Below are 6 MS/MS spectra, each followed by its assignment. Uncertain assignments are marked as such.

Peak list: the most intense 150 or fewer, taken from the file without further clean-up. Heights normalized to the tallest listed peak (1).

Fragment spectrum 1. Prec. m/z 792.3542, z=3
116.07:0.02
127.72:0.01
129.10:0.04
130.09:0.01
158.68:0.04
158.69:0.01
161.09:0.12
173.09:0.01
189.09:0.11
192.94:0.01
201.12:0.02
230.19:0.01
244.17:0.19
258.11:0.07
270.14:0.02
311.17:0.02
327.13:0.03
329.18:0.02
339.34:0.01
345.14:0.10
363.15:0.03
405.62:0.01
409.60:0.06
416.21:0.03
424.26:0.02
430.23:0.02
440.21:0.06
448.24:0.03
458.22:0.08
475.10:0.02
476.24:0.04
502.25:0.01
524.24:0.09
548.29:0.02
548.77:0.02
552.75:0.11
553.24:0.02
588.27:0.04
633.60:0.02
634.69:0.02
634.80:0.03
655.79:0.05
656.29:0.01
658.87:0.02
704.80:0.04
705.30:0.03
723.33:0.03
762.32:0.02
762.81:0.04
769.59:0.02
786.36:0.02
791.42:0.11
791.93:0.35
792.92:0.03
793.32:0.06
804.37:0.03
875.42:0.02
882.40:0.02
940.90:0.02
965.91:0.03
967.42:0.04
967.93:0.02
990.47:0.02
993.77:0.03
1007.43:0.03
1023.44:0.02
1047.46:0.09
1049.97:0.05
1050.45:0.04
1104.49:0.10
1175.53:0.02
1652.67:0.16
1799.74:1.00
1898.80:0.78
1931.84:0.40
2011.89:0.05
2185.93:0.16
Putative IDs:
- TSSSIVFEDSGC[Carbamidomethyl]DNASSKEEPK as its M+1 isotope [90%]
Modifications: carbamidomethylation on C12
Calculated mass: 2373.0278 Da
Intensity explained: 56%
Protein match: Eukaryotic translation initiation factor 2-alpha kinase 3 (EIF2AK3, Q9NZJ5)
Location: 802-823
Order taken from the database: T1-S2, S10-K18, P21-K22
Explained peaks:
* 244.17 = y2
* 502.25 = y4
* 704.80 = y13^2
* 762.32 = y14^2
* 1652.67 = y15
* 1799.74 = y16
* 1898.80 = y17
* 2011.89 = y18
* 1049.97 = y19^2
* 2185.93 = y20
* 189.09 = b2
* 363.15 = b4
* 476.24 = b5
* 129.10 = y1-H2O
* 130.09 = y1-NH3
* 940.90 = y17-H2O^2
* 258.11 = b3-H2O
* 345.14 = b4-H2O
* 458.22 = b5-H2O
* 161.09 = a2
* 448.24 = a5
* 201.12 = int. SI

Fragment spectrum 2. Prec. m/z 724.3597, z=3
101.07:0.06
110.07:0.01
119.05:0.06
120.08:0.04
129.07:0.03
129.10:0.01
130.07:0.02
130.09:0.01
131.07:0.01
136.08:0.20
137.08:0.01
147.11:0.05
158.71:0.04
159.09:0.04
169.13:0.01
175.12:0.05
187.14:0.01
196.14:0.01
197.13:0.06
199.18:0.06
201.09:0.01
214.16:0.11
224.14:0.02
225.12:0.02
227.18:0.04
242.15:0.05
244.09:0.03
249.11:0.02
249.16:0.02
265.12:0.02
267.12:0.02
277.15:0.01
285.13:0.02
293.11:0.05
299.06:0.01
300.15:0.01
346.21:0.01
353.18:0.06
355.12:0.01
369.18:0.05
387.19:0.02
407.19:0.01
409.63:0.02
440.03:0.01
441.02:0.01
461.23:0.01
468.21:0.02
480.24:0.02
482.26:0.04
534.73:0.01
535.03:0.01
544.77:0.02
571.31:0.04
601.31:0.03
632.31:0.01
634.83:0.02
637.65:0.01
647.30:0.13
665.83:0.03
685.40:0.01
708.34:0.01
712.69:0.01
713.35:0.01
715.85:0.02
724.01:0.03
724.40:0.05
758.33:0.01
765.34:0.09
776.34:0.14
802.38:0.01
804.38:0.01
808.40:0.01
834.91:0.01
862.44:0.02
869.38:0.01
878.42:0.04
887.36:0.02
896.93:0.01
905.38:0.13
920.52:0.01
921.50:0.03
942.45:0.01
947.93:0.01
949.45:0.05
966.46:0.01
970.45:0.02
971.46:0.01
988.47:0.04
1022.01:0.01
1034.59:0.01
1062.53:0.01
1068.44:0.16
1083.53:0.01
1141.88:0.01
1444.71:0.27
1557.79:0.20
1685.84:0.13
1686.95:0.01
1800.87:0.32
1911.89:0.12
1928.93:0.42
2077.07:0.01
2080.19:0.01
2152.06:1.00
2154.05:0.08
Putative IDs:
- QIQ[Deamidated]DQLNELEERAEALDR [60%]
- QIQDQ[Deamidated]LNELEERAEALDR [20%]
- QIQDQLN[Deamidated]ELEERAEALDR [10%]
Positional isomers that this scan does not fully resolve.
Protein match: RNA polymerase-associated protein RTF1 homolog (RTF1, Q92541)
Location: 534-551
Explained peaks (top candidate):
* 175.12 = y1
* 480.24 = y8^2
* 544.77 = y9^2
* 601.31 = y10^2
* 665.83 = y11^2
* 1444.71 = y12
* 1557.79 = y13
* 1685.84 = y14
* 1800.87 = y15
* 1022.01 = y17^2
* 242.15 = b2
* 970.45 = b8
* 1083.53 = b9
* 942.45 = y8-NH3
* 834.91 = y14-NH3^2
* 1911.89 = y16-H2O
* 224.14 = b2-H2O
* 225.12 = b2-NH3
* 353.18 = b3-H2O
* 468.21 = b4-H2O
* 101.07 = a1
* 214.16 = a2
* 300.15 = int. ALD

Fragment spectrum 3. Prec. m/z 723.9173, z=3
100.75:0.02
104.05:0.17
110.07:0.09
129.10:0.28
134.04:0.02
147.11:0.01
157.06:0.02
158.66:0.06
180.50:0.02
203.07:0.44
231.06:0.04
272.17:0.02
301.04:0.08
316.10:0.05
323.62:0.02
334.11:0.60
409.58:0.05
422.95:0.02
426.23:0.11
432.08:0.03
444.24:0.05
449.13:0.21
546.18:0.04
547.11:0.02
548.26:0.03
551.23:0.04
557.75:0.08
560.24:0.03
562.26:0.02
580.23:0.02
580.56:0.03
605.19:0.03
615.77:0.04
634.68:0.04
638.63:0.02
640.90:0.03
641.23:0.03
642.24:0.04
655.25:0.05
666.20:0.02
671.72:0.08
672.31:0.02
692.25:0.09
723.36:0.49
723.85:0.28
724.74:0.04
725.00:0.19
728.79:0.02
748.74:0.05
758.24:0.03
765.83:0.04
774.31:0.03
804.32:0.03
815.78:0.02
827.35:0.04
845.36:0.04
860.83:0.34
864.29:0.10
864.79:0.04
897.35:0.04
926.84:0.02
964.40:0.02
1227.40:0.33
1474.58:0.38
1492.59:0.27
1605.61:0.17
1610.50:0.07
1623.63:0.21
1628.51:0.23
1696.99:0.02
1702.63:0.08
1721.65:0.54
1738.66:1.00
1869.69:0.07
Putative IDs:
- ESKVNGDDHHEEDMDMS[Phospho]D [98%]
Modifications: phosphorylation on S17
Calculated mass: 2168.7300 Da
Intensity explained: 70%
Protein match: Serine/arginine-rich splicing factor 11 (SRSF11, Q05519)
Location: 467-484
Order taken from the database: E1-V4, N5-D8, E11-D13
Explained peaks:
* 134.04 = y1
* 301.04 = y2
* 432.08 = y3
* 547.11 = y4
* 444.24 = b4
* 845.36 = b8
* 560.24 = b10^2
* 1492.59 = b13
* 1623.63 = b14
* 1738.66 = b15
* 1869.69 = b16
* 203.07 = y2-H3PO4
* 334.11 = y3-H3PO4
* 449.13 = y4-H3PO4
* 1227.40 = y10-H3PO4
* 671.72 = y11-H3PO4^2
* 1628.51 = y14-H3PO4
* 864.29 = y15-H3PO4^2
* 426.23 = b4-H2O
* 827.35 = b8-H2O
* 964.40 = b9-H2O
* 551.23 = b10-H2O^2
* 615.77 = b11-H2O^2
* 1474.58 = b13-H2O
* 1605.61 = b14-H2O
* 1721.65 = b15-NH3
* 860.83 = b15-H2O^2
* 926.84 = b16-NH3^2
* 231.06 = int. DD
* 104.05 = immonium M
* 110.07 = immonium H
* 864.79 = y15-H3PO4^2 13C

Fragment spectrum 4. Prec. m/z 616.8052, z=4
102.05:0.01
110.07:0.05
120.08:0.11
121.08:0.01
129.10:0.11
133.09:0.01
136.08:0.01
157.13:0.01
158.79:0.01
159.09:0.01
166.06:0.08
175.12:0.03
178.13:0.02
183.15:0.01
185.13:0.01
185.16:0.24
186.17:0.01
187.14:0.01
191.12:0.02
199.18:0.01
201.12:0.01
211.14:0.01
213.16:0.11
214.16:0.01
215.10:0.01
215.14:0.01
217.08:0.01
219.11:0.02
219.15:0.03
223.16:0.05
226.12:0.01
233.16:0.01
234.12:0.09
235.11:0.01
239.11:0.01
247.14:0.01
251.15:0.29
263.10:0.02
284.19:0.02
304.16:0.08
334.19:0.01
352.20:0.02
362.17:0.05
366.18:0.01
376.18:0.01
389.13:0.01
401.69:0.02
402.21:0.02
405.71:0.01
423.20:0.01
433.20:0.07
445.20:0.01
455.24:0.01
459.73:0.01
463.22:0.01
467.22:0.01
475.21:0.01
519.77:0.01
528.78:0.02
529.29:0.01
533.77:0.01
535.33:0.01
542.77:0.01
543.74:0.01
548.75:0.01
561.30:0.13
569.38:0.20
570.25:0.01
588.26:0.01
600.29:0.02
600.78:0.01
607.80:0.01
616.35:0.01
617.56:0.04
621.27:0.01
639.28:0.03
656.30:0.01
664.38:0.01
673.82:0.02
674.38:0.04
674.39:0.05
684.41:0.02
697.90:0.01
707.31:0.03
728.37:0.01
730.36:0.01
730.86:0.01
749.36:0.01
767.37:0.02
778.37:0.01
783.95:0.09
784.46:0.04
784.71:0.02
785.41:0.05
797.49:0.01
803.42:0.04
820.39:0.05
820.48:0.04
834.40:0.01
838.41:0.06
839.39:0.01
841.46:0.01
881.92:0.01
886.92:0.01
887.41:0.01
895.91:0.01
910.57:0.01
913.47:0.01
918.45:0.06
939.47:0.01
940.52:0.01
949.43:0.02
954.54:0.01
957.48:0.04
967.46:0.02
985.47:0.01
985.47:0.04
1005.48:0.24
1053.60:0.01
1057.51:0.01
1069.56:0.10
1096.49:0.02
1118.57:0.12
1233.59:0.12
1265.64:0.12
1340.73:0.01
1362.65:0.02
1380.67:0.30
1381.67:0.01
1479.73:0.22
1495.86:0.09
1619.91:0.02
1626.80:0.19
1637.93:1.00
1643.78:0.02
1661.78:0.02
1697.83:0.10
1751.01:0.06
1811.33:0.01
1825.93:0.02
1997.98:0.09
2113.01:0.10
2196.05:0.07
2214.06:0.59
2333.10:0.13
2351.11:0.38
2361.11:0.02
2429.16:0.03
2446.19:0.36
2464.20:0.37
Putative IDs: unidentified

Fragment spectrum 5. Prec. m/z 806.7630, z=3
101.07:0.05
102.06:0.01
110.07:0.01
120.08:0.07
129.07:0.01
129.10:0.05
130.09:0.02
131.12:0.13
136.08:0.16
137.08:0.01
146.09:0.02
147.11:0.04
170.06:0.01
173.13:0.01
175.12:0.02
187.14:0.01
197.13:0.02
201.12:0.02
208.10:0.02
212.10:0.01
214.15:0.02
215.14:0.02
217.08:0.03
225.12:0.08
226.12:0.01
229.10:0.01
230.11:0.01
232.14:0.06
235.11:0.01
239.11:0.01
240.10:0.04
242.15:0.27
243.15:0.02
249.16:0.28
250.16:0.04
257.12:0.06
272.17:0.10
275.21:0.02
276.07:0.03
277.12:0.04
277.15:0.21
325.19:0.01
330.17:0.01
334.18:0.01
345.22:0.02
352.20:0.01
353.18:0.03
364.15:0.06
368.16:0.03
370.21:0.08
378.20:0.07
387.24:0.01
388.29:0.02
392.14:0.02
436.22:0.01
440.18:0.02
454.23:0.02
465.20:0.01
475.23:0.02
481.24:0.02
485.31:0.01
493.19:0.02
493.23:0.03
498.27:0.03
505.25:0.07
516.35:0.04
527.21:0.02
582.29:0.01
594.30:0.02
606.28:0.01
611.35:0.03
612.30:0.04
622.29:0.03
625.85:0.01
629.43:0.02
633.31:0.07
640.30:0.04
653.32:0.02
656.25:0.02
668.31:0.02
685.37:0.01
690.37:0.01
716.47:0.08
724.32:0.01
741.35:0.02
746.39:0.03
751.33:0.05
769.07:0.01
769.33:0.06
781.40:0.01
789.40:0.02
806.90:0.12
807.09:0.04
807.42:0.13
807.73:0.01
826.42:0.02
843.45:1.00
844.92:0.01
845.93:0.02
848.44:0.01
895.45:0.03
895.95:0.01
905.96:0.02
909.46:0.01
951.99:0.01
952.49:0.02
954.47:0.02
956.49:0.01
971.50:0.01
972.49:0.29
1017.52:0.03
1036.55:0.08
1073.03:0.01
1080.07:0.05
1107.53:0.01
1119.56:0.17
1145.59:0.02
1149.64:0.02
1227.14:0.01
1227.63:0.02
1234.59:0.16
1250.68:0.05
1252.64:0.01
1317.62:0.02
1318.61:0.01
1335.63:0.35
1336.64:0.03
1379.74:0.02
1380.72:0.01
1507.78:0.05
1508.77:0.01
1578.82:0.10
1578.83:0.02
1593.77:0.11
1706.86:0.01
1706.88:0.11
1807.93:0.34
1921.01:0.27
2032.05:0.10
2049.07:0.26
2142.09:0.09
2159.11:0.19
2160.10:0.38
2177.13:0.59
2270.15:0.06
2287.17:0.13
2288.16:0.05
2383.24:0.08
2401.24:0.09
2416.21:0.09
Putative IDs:
- QLQQLQQLRDS[Phospho]GEKVVEIVK [50%]
Explained peaks:
* 147.11 = y1
* 1807.93 = y15
* 1921.01 = y16
* 2049.07 = y17
* 2177.13 = y18
* 242.15 = b2
* 370.21 = b3
* 498.27 = b4
* 611.35 = b5
* 129.10 = y1-H2O
* 130.09 = y1-NH3
* 951.99 = y16-H2O^2
* 952.49 = y16-NH3^2
* 2032.05 = y17-NH3
* 2159.11 = y18-H2O
* 2160.10 = y18-NH3
* 1080.07 = y18-H2O^2
* 225.12 = b2-NH3
* 352.20 = b3-H2O
* 353.18 = b3-NH3
* 481.24 = b4-NH3
* 101.07 = a1
* 214.15 = a2
* 102.06 = immonium E
* 226.12 = b2-NH3 13C
* 243.15 = b2 13C

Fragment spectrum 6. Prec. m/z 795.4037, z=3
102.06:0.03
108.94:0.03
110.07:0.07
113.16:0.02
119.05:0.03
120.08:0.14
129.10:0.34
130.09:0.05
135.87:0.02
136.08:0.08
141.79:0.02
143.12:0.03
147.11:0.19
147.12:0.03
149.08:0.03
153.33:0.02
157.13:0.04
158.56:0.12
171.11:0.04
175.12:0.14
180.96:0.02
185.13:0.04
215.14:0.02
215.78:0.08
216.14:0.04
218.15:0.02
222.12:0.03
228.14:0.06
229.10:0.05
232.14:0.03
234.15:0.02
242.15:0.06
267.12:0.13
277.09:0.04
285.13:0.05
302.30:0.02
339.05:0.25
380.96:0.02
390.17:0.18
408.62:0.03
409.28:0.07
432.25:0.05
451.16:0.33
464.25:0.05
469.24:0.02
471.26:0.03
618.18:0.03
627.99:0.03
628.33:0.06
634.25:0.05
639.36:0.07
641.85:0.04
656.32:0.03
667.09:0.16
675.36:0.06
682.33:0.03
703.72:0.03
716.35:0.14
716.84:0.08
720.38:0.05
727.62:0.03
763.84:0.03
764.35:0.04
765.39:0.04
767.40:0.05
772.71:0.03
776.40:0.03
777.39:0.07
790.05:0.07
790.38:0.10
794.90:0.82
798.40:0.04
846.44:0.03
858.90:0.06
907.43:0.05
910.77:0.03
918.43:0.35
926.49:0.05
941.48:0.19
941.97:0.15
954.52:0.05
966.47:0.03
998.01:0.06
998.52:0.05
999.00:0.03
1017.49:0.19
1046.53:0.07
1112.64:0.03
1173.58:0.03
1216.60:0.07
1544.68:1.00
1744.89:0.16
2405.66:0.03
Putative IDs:
- M[Oxidation]ELLHSLLPQGPDRW[Dioxidation]ESLSK [35%]
Explained peaks:
* 147.11 = y1
* 234.15 = y2
* 469.24 = y7^2
* 716.35 = y12^2
* 1744.89 = y15
* 941.48 = y16^2
* 998.01 = y17^2
* 277.09 = b2
* 390.17 = b3
* 129.10 = y1-H2O
* 130.09 = y1-NH3
* 216.14 = y2-H2O
* 764.35 = y6-NH3
* 102.06 = immonium E
* 110.07 = immonium H
* 998.52 = y17^2 13C

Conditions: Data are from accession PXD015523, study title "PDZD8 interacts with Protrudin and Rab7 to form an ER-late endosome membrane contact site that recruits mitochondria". Taxon: Homo sapiens. The study identifies interaction partners of the ER protein PDZD8 and of Protrudin (ZFYVE27) to characterise an ER–late endosome membrane contact site. Endogenous proteins were immunoprecipitated from crosslinked HCT116 cells with anti-PDZD8 or anti-Protrudin antibodies, or without antibody as control, in three biological replicates each, and analysed by label-free mass spectrometry. Enzyme used for proteolysis: trypsin. Mass spectrometer: Q Exactive Plus. Note that fragments of known charge are reported as if singly charged.